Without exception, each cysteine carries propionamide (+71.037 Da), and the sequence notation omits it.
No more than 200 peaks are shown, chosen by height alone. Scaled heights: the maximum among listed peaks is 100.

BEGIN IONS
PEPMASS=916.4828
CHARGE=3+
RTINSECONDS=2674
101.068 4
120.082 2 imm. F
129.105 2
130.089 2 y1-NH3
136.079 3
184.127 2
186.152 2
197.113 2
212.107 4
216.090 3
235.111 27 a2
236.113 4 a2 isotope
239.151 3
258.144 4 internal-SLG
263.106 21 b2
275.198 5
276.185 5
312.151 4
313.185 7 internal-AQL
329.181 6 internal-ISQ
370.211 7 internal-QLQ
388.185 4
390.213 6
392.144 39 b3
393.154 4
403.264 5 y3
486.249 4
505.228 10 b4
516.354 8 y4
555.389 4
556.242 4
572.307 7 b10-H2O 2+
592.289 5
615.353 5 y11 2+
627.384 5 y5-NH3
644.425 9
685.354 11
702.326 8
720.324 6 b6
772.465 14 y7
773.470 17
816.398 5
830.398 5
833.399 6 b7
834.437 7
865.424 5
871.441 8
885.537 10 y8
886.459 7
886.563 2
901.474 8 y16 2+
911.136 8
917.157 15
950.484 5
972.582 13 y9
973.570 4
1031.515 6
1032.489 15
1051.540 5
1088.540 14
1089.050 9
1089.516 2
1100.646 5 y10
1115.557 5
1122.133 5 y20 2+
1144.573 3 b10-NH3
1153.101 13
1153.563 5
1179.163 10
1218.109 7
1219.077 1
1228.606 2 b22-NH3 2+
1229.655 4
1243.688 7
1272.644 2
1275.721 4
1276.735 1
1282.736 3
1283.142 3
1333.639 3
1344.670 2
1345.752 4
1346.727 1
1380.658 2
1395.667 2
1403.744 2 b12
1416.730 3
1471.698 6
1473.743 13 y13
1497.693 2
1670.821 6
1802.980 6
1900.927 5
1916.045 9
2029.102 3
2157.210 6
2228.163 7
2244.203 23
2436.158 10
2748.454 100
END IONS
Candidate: DFEISQLLSKIEDEQSLGAQLQKK
Reliability: 0.99
Other candidates: nothing close
Mods: none | Calculated mass: 2746.4389 Da | Precursor mass error: -4.5 ppm | Explained intensity: 33% | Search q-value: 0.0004 | Order taken from the database: D1-F2, S5-Q6, S9-I11, G18-Q20, Q22-K24

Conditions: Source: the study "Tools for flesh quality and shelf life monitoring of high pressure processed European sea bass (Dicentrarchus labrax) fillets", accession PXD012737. Taxonomy: Dicentrarchus labrax. The sample: run type: pooled QC. Protein digestion was performed with trypsin. Analysis was carried out on TripleTOF 5600.